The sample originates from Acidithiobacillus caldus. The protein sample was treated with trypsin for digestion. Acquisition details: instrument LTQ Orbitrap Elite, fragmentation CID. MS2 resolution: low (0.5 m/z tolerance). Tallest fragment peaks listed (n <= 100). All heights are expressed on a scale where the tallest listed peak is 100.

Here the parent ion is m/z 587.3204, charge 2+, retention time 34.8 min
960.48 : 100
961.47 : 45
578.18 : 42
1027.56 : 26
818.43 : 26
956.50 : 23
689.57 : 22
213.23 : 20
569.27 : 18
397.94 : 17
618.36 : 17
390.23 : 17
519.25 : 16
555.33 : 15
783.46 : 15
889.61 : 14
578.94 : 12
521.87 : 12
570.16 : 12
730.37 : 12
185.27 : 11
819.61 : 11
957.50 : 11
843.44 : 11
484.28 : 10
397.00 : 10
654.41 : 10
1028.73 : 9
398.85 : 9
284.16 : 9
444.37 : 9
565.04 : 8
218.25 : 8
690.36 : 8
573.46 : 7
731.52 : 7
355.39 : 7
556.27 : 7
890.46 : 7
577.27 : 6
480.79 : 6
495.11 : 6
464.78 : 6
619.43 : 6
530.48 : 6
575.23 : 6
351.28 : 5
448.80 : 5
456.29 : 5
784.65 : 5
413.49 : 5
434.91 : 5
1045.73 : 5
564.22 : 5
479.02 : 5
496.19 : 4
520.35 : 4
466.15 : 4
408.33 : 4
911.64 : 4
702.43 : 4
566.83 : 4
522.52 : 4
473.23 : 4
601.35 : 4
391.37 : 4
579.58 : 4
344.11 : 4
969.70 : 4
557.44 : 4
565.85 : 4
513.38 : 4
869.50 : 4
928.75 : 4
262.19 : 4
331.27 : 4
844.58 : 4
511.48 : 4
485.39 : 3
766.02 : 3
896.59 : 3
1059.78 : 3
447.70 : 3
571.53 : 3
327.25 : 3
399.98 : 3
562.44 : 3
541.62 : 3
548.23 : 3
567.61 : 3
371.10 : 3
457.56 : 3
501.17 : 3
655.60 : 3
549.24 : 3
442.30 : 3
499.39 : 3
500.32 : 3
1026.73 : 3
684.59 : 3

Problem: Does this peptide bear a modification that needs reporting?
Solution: No, none.

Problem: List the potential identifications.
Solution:
1. MPSREELLAK: almost certain, 98%

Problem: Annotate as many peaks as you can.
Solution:
* 218.25 = y(2)
* 331.27 = y(3)
* 444.37 = y(4)
* 521.87 = y(9)^2
* 555.33 = y(5)-H2O
* 573.46 = y(5)
* 578.18 = p-H2O^2
* 601.35 = b(5)
* 730.37 = b(6)
* 843.44 = b(7)
* 844.58 = b(7) iso1
* 956.50 = b(8)
* 957.50 = b(8) iso1
* 1027.56 = b(9)
* 1028.73 = b(9) iso1

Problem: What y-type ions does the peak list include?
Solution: y2, y3, y4, y5 and y9.

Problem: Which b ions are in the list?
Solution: b5, b6, b7, b8 and b9.